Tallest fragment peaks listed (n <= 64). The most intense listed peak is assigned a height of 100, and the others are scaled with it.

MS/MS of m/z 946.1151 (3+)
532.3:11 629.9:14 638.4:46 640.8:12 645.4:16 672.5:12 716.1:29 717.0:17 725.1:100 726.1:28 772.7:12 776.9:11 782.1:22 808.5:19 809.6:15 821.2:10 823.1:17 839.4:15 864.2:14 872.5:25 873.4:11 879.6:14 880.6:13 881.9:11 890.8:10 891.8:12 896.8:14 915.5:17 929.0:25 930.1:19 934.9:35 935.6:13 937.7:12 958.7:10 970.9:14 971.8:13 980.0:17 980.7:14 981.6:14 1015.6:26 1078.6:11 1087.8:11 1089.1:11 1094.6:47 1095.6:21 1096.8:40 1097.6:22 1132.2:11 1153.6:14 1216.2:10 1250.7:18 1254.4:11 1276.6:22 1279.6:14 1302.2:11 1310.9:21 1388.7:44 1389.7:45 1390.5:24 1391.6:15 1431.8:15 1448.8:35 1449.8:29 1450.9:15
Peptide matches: {"LMDMAHQEGM[+15.9949]DLPTGVNTAYLNSIAK": "30%", "LMDM[+15.9949]AHQEGMDLPTGVNTAYLNSIAK": "30%", "LM[+15.9949]DMAHQEGMDLPTGVNTAYLNSIAK": "25%"}
These differ only in where the modification sits.
Measured neutral mass: 2835.323 Da
Peaks accounted for, assuming the first: 725.1 y14++, 1094.6 y10, 638.4 b11++, 1389.7 b12 isotope, 1388.7 b12, 1096.8 b20++, 1448.8 y14, 1449.8 y14 isotope, 929.0 b17++, 1095.6 y10 isotope, 808.5 y7, 1250.7 y12, 645.4 y6, 1431.8 y14-NH3, 879.6 y8, 980.7 y9, 532.3 y5

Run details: Species listed for the study: Bathymodiolus thermophilus and Bathymodiolus azoricus. Recorded for this sample: material: gill tissue. The proteins were cleaved with trypsin. Fragment tolerance: 0.5 m/z.